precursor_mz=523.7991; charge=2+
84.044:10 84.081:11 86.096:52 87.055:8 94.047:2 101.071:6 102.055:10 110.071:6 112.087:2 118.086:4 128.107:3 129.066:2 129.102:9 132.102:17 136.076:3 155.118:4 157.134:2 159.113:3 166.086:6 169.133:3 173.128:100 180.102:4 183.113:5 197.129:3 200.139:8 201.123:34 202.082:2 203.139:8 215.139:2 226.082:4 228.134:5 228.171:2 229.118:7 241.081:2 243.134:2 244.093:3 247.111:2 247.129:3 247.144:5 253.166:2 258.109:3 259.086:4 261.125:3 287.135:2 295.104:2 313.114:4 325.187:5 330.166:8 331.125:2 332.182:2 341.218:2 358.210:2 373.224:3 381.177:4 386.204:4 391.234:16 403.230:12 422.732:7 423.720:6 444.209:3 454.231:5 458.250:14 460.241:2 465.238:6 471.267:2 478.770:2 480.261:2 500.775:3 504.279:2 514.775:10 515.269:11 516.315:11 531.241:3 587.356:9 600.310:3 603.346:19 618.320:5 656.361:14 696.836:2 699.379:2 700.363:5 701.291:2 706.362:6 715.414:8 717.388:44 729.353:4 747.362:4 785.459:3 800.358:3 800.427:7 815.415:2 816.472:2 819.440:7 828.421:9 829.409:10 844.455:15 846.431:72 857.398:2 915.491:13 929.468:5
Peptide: KVYPVQEAL, 0.99
Modifications: none
Formula: C49H79N11O14
Explained intensity: 29%
Neutral mass: 1045.584 Da
Order not fixed by the main ion series: K1-V2, P4-V5
Interpreted peaks: Imm-L/I = 86.096, y1 = 132.102, b3 = 391.234, b7 = 844.455, b8^2 = 458.250, y6 = 656.361, b8 = 915.491, Imm-K-NH3 = 84.081, Imm-E-H2O = 84.044, Imm-E = 102.055, b5 = 587.356, b6 = 715.414, y2 = 203.139, b7^2 = 422.732, Imm-Q = 101.071, PVQ internal = 325.187, PVQE internal = 454.231, b3-H2O = 373.224, Imm-Y = 136.076, b6^2 = 358.210, y3 = 332.182, y4 = 460.241, b2 = 228.171
Probably co-isolated: SLENSLREV (2+), giving y1 = 118.086, b2 = 201.123, y2 = 247.129, b3 = 330.166, y3 = 403.230, b4 = 444.209, y4 = 516.315, b5 = 531.241, y5 = 603.346, y6 = 717.388, b7 = 800.427, y7 = 846.431, b8 = 929.468

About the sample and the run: Sample source (organism): Homo sapiens. Conditions of this sample: run type: fraction series; strain: SK-N-MC expressing HLA-A*02:01; material: cells; health: Ewing sarcoma; treatment: interferon gamma; dose: 100 IU/mL; time: 24 h; extract: HLA class I peptides (bb7.2 immunoprecipitation); fraction: 8. A protease was not used on the sample before the peptides were measured. How were the spectra acquired? On Orbitrap Fusion, using HCD.